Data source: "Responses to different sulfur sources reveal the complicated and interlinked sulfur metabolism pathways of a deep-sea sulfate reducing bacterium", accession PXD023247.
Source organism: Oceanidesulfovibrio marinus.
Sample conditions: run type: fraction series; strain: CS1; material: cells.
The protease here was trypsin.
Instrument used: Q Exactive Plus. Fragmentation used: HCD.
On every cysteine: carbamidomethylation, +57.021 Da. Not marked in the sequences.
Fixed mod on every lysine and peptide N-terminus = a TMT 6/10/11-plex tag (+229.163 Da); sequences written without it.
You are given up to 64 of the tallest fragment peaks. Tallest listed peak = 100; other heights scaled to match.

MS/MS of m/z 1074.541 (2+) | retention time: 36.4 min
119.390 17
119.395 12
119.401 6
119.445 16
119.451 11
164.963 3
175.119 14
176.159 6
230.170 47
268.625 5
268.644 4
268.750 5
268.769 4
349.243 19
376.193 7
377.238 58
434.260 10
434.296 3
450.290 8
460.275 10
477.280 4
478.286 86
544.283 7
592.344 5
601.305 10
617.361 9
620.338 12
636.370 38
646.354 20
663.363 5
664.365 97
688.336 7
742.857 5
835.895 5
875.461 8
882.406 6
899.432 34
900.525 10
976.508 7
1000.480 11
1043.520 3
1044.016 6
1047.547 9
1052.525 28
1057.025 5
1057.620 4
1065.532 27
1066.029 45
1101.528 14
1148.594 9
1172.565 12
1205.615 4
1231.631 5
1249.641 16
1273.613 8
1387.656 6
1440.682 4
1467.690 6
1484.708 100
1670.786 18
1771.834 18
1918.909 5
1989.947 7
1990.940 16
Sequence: FTWPNTATTPNSGPAGGSR, probability 99%
Modifications: only the fixed ones | Formula: C91[13C]4H143N26[15N]O30 | Bonds covered: 14 of 18 | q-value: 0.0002 | Precursor neutral mass: 2147.067 Da
Peak assignments:
175.119: y1 +R
376.193: y4 +GGS
544.283: y6 +PA
601.305: y7 +G
688.336: y8 +S
899.432: y10 +PN
1000.480: y11 +T
1101.528: y12 +T
1172.565: y13 +A
1273.613: y14 +T
1387.656: y15 +N
1484.708: y16 +P
742.857: y16²⁺
1670.786: y17 +W
835.895: y17²⁺
1771.834: y18 +T
377.238: b1 +F
478.286: b2 +T
664.365: b3 +W
875.461: b5 +PN
976.508: b6 +T
1047.547: b7 +A
1148.594: b8 +T
1249.641: b9 +T
882.406: y10-NH3
1467.690: y16-NH3
460.275: b2-H2O
646.354: b3-H2O
1231.631: b9-H2O
349.243: a1
450.290: a2
636.370: a3
1065.532: parent-H2O²⁺
1066.029: parent-NH3²⁺
230.170: whole tag